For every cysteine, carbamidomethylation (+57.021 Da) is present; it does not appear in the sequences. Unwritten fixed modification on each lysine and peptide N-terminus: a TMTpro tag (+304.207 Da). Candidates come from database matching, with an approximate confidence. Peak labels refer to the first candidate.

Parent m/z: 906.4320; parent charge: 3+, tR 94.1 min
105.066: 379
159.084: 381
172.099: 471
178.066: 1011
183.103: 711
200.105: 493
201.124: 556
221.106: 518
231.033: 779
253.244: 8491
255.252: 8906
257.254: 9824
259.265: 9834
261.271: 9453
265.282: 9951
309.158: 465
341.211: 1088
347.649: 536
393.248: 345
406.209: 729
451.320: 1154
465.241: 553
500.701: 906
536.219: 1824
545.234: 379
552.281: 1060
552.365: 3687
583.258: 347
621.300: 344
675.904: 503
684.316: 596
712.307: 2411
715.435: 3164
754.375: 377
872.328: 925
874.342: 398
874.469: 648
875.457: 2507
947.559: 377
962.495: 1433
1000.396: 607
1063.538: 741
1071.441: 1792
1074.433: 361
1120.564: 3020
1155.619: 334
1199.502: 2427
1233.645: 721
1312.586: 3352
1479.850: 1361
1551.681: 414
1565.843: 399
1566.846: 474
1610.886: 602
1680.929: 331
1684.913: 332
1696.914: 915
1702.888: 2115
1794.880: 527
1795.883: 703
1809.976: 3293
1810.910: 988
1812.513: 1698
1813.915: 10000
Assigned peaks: y1 451.320, y2 552.365, y3 715.435, y4 875.457, y5 962.495, y6 1063.538, y7 1120.564, y8 1233.645, b1 465.241, b2 552.281, b3 712.307, b4 872.328, b5 1000.396, b6 1071.441, b7 1199.502, b8 1312.586, a3 684.316
Top hit: CSCCQAQLGDIGTSCYTK (very high)
Error: +6.2 ppm | Share of listed intensity explained: 24% | Backbone bonds with an ion: 16 of 17 | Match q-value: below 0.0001 | Observed mass: 2716.274 Da | Residues the ladder does not order: G9-D10

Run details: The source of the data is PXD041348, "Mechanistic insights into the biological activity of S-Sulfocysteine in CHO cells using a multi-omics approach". Sample species: Cricetulus griseus. Recorded for this sample: run type: fraction series; strain: CHO-K1 GS; material: cells; extract: tryptic peptides, high pH reversed-phase fraction; fraction: fraction 3. Cleavage enzyme: trypsin. Measurements were performed with timsTOF Pro as the instrument.